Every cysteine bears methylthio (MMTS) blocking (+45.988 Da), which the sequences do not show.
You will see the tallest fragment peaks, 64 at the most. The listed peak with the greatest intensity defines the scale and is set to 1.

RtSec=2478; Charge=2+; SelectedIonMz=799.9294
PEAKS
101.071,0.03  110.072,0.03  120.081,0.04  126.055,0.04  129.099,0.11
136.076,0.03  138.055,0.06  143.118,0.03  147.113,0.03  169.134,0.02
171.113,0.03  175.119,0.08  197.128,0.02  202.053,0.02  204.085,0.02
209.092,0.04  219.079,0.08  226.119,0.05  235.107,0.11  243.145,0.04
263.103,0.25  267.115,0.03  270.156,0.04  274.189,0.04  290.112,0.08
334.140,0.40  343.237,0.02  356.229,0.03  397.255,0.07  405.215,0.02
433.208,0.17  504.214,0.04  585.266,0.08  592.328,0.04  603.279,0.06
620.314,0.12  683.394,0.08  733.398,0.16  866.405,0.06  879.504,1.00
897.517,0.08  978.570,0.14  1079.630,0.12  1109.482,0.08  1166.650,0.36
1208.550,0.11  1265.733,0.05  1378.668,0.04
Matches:
1) DFAVSTVPVSGAAHLK - 0.99
Precursor error: -1.3 ppm | Intensity explained: 62% | Source protein: N(G),N(G)-dimethylarginine dimethylaminohydrolase 1-like (DDAH1, A0AAD8FSM3) | Protein positions: 158-173 | Observed mass: 1597.844 Da
Fragment annotation: 110.07 (immonium H), 120.08 (immonium F), 143.12 (internal AV-CO), 147.11 (y(1)), 169.13 (internal VP-CO), 171.11 (internal AV), 197.13 (internal VP), 235.11 (a(2)), 263.10 (b(2)), 334.14 (b(3)), 397.26 (y(3)), 405.22 (a(4)), 433.21 (b(4)), 603.28 (b(6)-H2O), 879.50 (y(9)), 978.57 (y(10)), 1079.63 (y(11)), 1166.65 (y(12))

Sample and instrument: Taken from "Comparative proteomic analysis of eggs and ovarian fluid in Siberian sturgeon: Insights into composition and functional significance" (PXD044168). The biological source of the sample is Acipenser baerii. Proteins were proteolysed with trypsin. The instrument was Orbitrap Exploris 480.